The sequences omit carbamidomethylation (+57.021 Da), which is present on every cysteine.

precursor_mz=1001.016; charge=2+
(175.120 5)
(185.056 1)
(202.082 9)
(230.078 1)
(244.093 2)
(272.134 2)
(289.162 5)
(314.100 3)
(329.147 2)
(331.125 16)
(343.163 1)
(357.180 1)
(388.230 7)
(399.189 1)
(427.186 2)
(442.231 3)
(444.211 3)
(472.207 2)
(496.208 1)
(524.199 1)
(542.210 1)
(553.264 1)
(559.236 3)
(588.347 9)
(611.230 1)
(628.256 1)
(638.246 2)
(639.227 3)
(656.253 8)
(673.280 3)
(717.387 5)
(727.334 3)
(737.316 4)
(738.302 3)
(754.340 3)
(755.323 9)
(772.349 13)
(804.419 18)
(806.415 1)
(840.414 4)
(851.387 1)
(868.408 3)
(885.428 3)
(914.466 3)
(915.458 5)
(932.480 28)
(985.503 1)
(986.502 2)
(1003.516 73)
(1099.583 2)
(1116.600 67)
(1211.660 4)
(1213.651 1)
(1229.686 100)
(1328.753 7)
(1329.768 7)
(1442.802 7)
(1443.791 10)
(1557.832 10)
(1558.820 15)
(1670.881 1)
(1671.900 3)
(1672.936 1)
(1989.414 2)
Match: SNELDNVLLAQSESIVNR [99%]
Mods: none
Elemental formula: C83H141N25O32
Calculated mass: 2000.0174 Da
Protein match: Uncharacterized protein LOC113494530 (LOC113494530, A0A7E5VKB5)
Residues: 145-162
Organism: Trichoplusia ni
Measured neutral mass: 2000.017 Da
Order taken from the database: S1-N2, S14-I15
Annotation:
y1+ 175.12
y2+ 289.16
y3+ 388.23
y5+ 588.35
y6+ 717.39
y7+ 804.42
y8+ 932.48
y9+ 1003.52
y10+ 1116.60
y11+ 1229.69
y12+ 1328.75
y13+ 1442.80
y14+ 1557.83
b2+ 202.08
b3+ 331.13
b4+ 444.21
b5+ 559.24
b6+ 673.28
b7+ 772.35
b8+ 885.43
y2-NH3+ 272.13
y8-H2O+ 914.47
y8-NH3+ 915.46
y9-H2O+ 985.50
y10-NH3+ 1099.58
b2-NH3+ 185.06
b3-NH3+ 314.10
b4-NH3+ 427.19
b5-NH3+ 542.21
b6-NH3+ 656.25
b7-H2O+ 754.34
b7-NH3+ 755.32
b8-NH3+ 868.41
internal-DN 230.08
internal-NE 244.09
internal-DNV 329.15
internal-LDN 343.16
internal-NEL 357.18
internal-LDNV 442.23
internal-NELD 472.21

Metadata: Organisms in this study: Spodoptera frugiperda and Trichoplusia ni. Sample conditions: strain: High Five; material: cells; extract: tryptic peptides, high pH reversed-phase prefractionated; method: MaxQuant Andromeda peak list, HCD FTMS. Enzyme used for proteolysis: trypsin. Fragment m/z values are singly charged equivalents where a charge could be assigned, and as recorded otherwise.